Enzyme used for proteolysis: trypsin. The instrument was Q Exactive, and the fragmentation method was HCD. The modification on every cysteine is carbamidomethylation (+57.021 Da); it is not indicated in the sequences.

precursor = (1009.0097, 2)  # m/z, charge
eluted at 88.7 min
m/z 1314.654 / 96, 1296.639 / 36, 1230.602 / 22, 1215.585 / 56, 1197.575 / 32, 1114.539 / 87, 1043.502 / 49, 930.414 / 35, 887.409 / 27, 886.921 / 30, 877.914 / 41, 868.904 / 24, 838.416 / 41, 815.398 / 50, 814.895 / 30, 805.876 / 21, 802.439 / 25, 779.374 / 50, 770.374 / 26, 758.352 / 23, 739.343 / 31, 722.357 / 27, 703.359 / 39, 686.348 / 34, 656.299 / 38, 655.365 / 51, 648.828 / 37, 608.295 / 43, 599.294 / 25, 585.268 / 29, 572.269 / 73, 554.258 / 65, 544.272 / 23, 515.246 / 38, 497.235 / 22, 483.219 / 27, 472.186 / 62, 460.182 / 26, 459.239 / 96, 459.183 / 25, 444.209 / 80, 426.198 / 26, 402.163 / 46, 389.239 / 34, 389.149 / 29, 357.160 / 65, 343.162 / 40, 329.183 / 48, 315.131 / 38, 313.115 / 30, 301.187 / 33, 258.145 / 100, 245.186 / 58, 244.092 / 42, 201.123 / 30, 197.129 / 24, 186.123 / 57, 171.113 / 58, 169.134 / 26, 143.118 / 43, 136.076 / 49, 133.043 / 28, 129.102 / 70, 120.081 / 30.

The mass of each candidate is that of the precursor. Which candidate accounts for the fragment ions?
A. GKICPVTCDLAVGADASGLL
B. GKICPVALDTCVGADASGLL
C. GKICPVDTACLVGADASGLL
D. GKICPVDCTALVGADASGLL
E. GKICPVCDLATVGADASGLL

Final answer: E, GKICPVCDLATVGADASGLL. Count the b and y ions that match: 14 for A, 14 for B, 15 for C, 16 for D and 18 for E.

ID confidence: high, 99%
Identified fragments:
- y2, 245.186
- y4, 389.239
- y8, 703.359
- y9, 802.439
- b2, 186.123
- b4, 459.239
- b6, 655.365
- b7, 815.398
- b8, 930.414
- b9, 1043.502
- b10, 1114.539
- b11, 1215.585
- b11^2+, 608.295
- b12, 1314.654
- b13^2+, 686.348
- b15^2+, 779.374
- b16^2+, 814.895
- b18^2+, 886.921
- b11-H2O, 1197.575
- b11-H2O^2+, 599.294
- b12-H2O, 1296.639
- b12-H2O^2+, 648.828
- b15-H2O^2+, 770.374
- b16-H2O^2+, 805.876
- b18-H2O^2+, 877.914
- internal-GL-CO, 143.118
- internal-PV-CO, 169.134
- internal-GL, 171.113
- internal-PV, 197.129
- internal-TV, 201.123
- internal-GAD, 244.092
- internal-TVG, 258.145
- internal-GADA, 315.131
- internal-ATVG, 329.183
- internal-VGAD, 343.162
- internal-CPV, 357.160
- internal-CDL, 389.149
- internal-PVCD, 472.186
- internal-PVCDL, 585.268
- Imm-C(cam), 133.043